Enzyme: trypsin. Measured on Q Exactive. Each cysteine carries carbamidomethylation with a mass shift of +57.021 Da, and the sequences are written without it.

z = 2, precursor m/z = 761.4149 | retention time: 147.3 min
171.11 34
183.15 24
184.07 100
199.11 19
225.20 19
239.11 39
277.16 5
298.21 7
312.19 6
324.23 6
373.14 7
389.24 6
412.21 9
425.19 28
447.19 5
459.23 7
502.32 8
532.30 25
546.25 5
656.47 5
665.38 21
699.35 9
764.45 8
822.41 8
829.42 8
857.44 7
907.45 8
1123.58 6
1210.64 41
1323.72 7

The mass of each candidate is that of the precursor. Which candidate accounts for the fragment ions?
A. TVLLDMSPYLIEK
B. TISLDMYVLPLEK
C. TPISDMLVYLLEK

The peptide is TPISDMLVYLLEK (C). Tally of matched b and y ions: 4 for A, 1 for B and 9 for C.

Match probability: 0.99
What each peak is: 171.11 a2; 199.11 b2; 312.19 b3; 389.24 y3; 459.23 int. DMLV; 502.32 y4; 665.38 y5; 764.45 y6; 857.44 b8; 1210.64 y10; 1323.72 y11